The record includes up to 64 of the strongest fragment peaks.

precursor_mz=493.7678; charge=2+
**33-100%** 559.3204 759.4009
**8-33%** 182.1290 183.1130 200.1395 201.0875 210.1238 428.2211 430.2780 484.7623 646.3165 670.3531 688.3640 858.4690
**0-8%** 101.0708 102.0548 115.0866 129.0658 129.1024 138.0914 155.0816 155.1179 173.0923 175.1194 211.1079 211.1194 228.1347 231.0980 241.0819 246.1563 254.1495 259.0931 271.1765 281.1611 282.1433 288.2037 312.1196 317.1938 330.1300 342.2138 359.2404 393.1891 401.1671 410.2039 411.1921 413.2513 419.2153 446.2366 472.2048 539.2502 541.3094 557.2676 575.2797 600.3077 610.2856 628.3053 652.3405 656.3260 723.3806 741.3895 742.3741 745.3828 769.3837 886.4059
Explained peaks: [(759.4009, "y7"), (559.3204, "y5"), (688.3640, "y6"), (430.2780, "y4"), (200.1395, "a2"), (484.7623, "precursor-H2O^2"), (670.3531, "y6-H2O"), (201.0875, "internal AE"), (210.1238, "b2-H2O"), (858.4690, "y8"), (359.2404, "y3"), (173.0923, "internal AE-CO"), (541.3094, "y5-H2O"), (102.0548, "immonium E"), (271.1765, "a3"), (330.1300, "internal AEE"), (228.1347, "b2"), (281.1611, "b3-H2O"), (610.2856, "b6-H2O"), (288.2037, "y2"), (539.2502, "b5-H2O"), (401.1671, "internal AEEA"), (312.1196, "internal AEE-H2O"), (282.1433, "b3-NH3"), (211.1079, "b2-NH3"), (741.3895, "y7-H2O"), (410.2039, "b4-H2O"), (101.0708, "a1"), (241.0819, "internal EE-H2O"), (342.2138, "y3-NH3"), (742.3741, "y7-NH3"), (231.0980, "internal EE-CO"), (259.0931, "internal EE"), (419.2153, "b8-H2O^2"), (411.1921, "b4-NH3"), (413.2513, "y4-NH3")]
Match: QVAEEAARL
Conf.: 0.99
Mods: none
Formula: C41H71N13O15
Explained intensity: 70%
Cleavages seen: 7 of 8
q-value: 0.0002
Neutral mass: 985.521 Da
Order taken from the database: R8-L9

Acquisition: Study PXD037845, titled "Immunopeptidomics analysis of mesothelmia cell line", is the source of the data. The origin of the sample is Homo sapiens. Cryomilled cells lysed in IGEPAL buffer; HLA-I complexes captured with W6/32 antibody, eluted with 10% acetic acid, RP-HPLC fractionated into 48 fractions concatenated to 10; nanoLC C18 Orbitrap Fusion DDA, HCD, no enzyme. No protease was added before measurement. What were the spectra measured on? Orbitrap Fusion.